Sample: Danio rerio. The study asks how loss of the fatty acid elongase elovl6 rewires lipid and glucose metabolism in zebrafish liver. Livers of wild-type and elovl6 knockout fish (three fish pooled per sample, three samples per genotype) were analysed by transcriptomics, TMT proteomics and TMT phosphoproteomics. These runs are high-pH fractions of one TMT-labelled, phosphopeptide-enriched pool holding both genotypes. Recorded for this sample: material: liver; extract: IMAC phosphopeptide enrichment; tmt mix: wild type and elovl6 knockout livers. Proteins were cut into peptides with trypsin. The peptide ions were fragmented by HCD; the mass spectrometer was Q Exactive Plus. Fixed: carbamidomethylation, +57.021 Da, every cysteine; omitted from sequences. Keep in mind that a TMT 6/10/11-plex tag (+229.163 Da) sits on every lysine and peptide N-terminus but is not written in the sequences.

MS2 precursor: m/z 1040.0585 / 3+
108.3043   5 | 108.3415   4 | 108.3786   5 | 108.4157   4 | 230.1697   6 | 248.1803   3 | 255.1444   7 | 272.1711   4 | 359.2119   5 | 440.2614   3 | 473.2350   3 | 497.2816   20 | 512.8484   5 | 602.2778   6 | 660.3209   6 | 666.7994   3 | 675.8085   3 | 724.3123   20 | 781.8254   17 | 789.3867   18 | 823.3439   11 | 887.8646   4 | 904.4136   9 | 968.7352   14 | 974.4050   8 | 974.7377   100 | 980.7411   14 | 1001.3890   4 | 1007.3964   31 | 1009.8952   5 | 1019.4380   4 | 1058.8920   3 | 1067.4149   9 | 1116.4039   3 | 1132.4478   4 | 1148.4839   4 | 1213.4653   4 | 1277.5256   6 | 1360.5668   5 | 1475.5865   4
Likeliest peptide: ETMS[Phospho]EREEEDDT[Phospho]EEDDYEGPAPR - more likely than not, 75%; ET[Phospho]MSEREEEDDT[Phospho]EEDDYEGPAPR - less likely, 25%
These differ only in where the modification sits.
From protein: Zona occludens protein 1 (tjp1a, A0A8M2BG85) | Location: 198-220 | Neutral mass: 3117.154 Da
Fragment ions, assuming the first: y2 +PR = 272.1711, y4 +PA = 440.2614, y5 +G = 497.2816, y7 +YE = 789.3867, y8 +D = 904.4136, y9 +D = 1019.4380, y10 +E = 1148.4839, y11 +E = 1277.5256, y18^2 = 1116.4039, b1 +E = 359.2119, y2-NH3 = 255.1444, y12-H3PO4 = 1360.5668, y13-H3PO4 = 1475.5865, y18-H3PO4^2 = 1067.4149, b4-H3PO4 = 660.3209, b6-H3PO4^2 = 473.2350, b8-H3PO4^2 = 602.2778, b9-H3PO4^2 = 666.7994, b10-H3PO4^2 = 724.3123, b11-H3PO4^2 = 781.8254, b15-H3PO4^2 = 1058.8920, precursor-H3PO4^3 = 1007.3964, tag ion = 230.1697